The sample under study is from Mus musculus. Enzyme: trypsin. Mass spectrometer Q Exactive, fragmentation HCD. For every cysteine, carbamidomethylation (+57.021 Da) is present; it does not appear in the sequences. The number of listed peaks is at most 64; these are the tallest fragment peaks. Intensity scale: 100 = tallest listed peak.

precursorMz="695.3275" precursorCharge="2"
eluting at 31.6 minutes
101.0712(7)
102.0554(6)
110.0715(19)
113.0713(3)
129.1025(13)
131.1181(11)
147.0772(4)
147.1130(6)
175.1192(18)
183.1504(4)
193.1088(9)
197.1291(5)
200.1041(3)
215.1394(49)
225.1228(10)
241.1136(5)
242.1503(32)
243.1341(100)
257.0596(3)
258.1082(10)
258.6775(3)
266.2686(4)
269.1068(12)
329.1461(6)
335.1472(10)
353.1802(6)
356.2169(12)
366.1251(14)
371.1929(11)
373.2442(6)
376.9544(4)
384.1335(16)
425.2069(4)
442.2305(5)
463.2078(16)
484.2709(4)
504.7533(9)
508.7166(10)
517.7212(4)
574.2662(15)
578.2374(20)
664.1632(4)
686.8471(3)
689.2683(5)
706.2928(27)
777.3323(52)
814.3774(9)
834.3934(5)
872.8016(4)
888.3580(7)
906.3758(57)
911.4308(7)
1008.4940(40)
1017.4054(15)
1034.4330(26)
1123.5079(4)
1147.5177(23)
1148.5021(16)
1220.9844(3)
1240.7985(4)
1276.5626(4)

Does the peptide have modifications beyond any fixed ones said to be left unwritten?
No.

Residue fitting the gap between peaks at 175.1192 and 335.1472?
They sit 160.0280 apart, and that matches cysteine (C) with carbamidomethylation (residue mass 160.0306).

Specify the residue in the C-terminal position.
R, that is, arginine.

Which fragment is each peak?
[(175.1192, "y1 +R"), (335.1472, "y2 +C"), (463.2078, "y3 +Q"), (578.2374, "y4 +D"), (706.2928, "y5 +Q"), (777.3323, "y6 +A"), (906.3758, "y7 +E"), (1034.4330, "y8 +Q"), (517.7212, "y8++"), (1147.5177, "y9 +L"), (574.2662, "y9++"), (1276.5626, "y10 +E"), (243.1341, "b2 +LE"), (356.2169, "b3 +L"), (484.2709, "b4 +Q"), (689.2683, "y5-NH3"), (888.3580, "y7-H2O"), (1017.4054, "y8-NH3"), (508.7166, "y8-H2O++"), (225.1228, "b2-H2O"), (215.1394, "a2"), (200.1041, "internal AQ"), (242.1503, "internal LQ"), (258.1082, "internal QE"), (329.1461, "internal QEA"), (353.1802, "internal ELQ-H2O"), (371.1929, "internal ELQ"), (442.2305, "internal LQEA"), (101.0712, "imm(Q)"), (102.0554, "imm(E)")]

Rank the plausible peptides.
LELQEAQDQCR
Probability correct: 0.99
Runners-up: none found